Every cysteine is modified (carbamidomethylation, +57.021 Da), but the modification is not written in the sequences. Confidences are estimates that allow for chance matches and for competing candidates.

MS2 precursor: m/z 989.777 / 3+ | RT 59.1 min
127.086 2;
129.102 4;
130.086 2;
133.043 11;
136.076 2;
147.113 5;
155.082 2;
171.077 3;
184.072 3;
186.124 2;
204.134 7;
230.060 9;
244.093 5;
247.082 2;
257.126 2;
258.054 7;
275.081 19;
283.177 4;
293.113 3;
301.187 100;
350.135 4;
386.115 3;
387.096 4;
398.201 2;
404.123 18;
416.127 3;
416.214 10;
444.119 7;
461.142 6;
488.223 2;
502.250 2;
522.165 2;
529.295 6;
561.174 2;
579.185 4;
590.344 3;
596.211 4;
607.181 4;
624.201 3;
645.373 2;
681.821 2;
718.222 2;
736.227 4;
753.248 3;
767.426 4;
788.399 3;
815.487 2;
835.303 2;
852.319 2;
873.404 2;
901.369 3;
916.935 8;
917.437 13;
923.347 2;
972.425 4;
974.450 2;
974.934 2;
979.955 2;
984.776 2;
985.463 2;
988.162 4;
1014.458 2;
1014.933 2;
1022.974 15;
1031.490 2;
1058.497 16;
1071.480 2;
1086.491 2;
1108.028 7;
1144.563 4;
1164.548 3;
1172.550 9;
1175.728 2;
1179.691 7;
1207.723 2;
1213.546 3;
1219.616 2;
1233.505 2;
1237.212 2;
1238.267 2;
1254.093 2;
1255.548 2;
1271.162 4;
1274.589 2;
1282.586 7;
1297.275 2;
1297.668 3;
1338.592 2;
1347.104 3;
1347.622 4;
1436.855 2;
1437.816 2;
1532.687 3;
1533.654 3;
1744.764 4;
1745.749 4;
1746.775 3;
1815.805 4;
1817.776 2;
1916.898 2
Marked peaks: 147.113: y1 | 204.134: y2 | 301.187: y3 | 416.214: y4 | 529.295: y5 | 788.399: y7 | 917.437: y8 | 1031.490: y9 | 1144.563: y10 | 916.935: y16^2+ | 974.450: y17^2+ | 1022.974: y18^2+ | 1058.497: y19^2+ | 1108.028: y20^2+ | 1172.550: y21^2+ | 1254.093: y22^2+ | 1282.586: y23^2+ | 1347.104: y24^2+ | 275.081: b2 | 404.123: b3 | 461.142: b4 | 624.201: b5 | 753.248: b6 | 852.319: b7 | 923.347: b8 | 129.102: y1-H2O | 130.086: y1-NH3 | 186.124: y2-H2O | 283.177: y3-H2O | 398.201: y4-H2O | 1014.458: y9-NH3 | 1338.592: y24-NH3^2+ | 258.054: b2-NH3 | 386.115: b3-H2O | 387.096: b3-NH3 | 444.119: b4-NH3 | 607.181: b5-NH3 | 736.227: b6-NH3 | 835.303: b7-NH3 | 133.043: a1 | 247.082: a2 | 596.211: a5 | 127.086: PG-CO internal | 155.082: PG internal | 244.093: NE internal | 293.113: YE internal | 350.135: EGY internal | 136.076: imm(Y)
Ranking: {"CNEGYEVAPDGRTCVDINECVLDPGK": 0.90}
Matched intensity: 72%
Taxon: Mus musculus
Residues whose order the peaks leave open: C1-N2, G11-D16, C20-V21

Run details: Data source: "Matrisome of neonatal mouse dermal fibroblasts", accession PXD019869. The sample material stems from Mus musculus. The sample: material: extracellular matrix deposited by neonatal dermal fibroblasts; genotype: wild type; extract: decellularized matrix, urea solubilized, deglycosylated, Lys-C/trypsin digest. Enzymatic digestion was performed using trypsin. Run on LTQ Orbitrap Velos.